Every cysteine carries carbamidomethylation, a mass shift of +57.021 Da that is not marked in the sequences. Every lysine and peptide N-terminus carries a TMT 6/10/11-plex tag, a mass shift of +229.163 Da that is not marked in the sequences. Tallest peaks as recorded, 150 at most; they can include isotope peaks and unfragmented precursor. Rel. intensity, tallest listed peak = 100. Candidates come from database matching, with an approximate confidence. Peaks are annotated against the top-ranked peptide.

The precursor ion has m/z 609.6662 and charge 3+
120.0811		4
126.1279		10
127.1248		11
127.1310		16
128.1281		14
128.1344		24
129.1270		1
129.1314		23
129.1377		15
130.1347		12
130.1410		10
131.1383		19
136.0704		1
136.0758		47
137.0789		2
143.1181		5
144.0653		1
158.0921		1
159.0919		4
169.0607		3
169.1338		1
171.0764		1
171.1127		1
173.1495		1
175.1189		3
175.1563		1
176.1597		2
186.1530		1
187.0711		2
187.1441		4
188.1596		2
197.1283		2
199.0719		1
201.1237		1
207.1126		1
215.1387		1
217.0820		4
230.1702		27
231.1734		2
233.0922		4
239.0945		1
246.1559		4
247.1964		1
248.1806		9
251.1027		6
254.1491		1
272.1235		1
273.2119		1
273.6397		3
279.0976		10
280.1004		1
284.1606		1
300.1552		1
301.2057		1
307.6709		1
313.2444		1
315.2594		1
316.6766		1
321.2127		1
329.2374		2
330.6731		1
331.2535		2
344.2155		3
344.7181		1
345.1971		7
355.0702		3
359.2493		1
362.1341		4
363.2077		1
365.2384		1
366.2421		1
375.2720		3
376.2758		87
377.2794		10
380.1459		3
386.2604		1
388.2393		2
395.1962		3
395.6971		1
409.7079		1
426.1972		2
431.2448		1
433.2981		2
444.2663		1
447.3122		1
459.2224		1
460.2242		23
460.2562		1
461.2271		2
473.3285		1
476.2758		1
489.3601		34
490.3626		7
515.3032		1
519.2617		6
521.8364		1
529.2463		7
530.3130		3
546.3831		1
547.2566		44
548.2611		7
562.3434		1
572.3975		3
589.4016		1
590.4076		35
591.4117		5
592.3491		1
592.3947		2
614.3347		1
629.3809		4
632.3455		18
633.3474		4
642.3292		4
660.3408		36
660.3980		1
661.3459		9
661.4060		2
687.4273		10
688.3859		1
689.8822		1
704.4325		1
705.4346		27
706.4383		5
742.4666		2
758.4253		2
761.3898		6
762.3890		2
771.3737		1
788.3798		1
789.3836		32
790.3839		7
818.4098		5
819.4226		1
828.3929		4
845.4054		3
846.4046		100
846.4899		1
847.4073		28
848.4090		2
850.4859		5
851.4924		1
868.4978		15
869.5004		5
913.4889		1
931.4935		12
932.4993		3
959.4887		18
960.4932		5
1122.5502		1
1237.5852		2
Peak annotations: 126.1279 (reporter ion); 127.1248 (reporter ion); 127.1310 (reporter ion); 128.1281 (reporter ion); 128.1344 (reporter ion); 129.1270 (reporter ion); 129.1314 (reporter ion); 129.1377 (reporter ion); 130.1347 (reporter ion); 130.1410 (reporter ion); 131.1383 (reporter ion); 136.0758 (imm. Y); 137.0789 (imm. Y+i); 143.1181 (int GI-CO); 169.0607 (int EG-H2O); 171.1127 (int GI); 187.0711 (int EG); 187.1441 (int TL-CO); 197.1283 (int TL-H2O); 199.0719 (int DT-H2O); 201.1237 (int SI); 215.1387 (int TL); 217.0820 (int DT); 230.1702 (tag ion); 231.1734 (tag ion+i); 251.1027 (int YD-CO); 279.0976 (int YD); 280.1004 (int YD+i); 300.1552 (int IEG); 344.2155 (y4-H2O^2); 344.7181 (y4-H2O^2+i); 345.1971 (b1); 359.2493 (y1-NH3); 362.1341 (int YDT-H2O); 376.2758 (y1); 377.2794 (y1+i); 380.1459 (int YDT); 460.2242 (b2); 461.2271 (b2+i); 489.3601 (y2); 490.3626 (y2+i); 519.2617 (a3); 529.2463 (b3-H2O); 547.2566 (b3); 548.2611 (b3+i); 572.3975 (y3-H2O); 590.4076 (y3); 591.4117 (y3+i); 632.3455 (a4); 633.3474 (a4+i); 642.3292 (b4-H2O); 660.3408 (b4); 661.3459 (b4+i); 687.4273 (y4-H2O); 705.4346 (y4); 706.4383 (y4+i); 761.3898 (a5); 762.3890 (a5+i); 771.3737 (b5-H2O); 789.3836 (b5); 790.3839 (b5+i); 818.4098 (a6); 828.3929 (b6-H2O); 846.4046 (b6); 847.4073 (b6+i); 848.4090 (b6+2i); 850.4859 (y5-H2O); 851.4924 (y5-H2O+i); 868.4978 (y5); 869.5004 (y5+i); 931.4935 (a7); 932.4993 (a7+i); 959.4887 (b7); 960.4932 (b7+i); 1122.5502 (b8); 1237.5852 (b9)
Rank 1: DDSIEGIYDTLK, near certain
Formula: C75[13C]8H133N15[15N]2O28; Theoretical neutral mass: 1825.9715 Da; Intensity explained: 89%; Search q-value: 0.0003; Protein match: Ribonucleoside-diphosphate reductase large subunit (RRM1, P23921); Protein positions: 225-236; Precursor neutral mass: 1825.977 Da; Order not shown by the fragments: none

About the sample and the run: Sample organism: Homo sapiens. Sample details: material: lung tissue; clinical group: never-smoker lung adenocarcinoma without EGFR or ALK alteration; extract: tryptic peptides, high-pH reversed-phase fraction, global proteome; fraction: 21. Protease used: trypsin. MS2 spectra: HCD, acquired on Q Exactive.